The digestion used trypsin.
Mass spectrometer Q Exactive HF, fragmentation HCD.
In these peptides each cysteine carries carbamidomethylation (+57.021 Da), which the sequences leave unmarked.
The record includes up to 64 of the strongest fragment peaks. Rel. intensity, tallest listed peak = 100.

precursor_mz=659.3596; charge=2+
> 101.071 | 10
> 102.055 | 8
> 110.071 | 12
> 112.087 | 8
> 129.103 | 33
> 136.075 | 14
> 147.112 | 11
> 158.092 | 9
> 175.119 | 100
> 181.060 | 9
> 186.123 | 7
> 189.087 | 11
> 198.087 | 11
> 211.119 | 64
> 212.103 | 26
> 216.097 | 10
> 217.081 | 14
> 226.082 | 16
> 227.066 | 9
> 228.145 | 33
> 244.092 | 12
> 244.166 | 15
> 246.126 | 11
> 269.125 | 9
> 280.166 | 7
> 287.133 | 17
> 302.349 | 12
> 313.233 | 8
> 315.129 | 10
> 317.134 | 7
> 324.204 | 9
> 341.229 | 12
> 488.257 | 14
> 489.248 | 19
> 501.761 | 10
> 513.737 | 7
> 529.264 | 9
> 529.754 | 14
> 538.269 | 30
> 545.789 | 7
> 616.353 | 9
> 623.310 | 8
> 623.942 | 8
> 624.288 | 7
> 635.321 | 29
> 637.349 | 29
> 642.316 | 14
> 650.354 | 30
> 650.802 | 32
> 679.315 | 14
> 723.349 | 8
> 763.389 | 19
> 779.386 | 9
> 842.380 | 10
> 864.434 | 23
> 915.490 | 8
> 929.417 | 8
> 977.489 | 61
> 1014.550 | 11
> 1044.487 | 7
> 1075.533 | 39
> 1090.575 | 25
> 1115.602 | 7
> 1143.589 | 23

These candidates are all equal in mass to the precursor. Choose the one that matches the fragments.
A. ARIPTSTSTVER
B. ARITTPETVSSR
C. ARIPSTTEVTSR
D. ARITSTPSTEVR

Answer: A, ARIPTSTSTVER.

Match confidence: 99%
Peak identities:
175.119	y1
779.386	y7
977.489	y9
489.248	y9^2
1090.575	y10
545.789	y10^2
228.145	b2
341.229	b3
915.490	b9
1014.550	b10
1143.589	b11
158.092	y1-NH3
287.133	y2-NH3
211.119	b2-NH3
324.204	b3-NH3
313.233	a3
1115.602	a11
650.354	p-H2O^2
189.087	int(TS)
102.055	imm(E)
112.087	imm(R-NH3)
Probable co-eluting peptide: QDPNTQFNQAR (2+), giving b2 244.092, y4 488.257, y5 635.321, y6 763.389, y7 864.434, y9 1075.533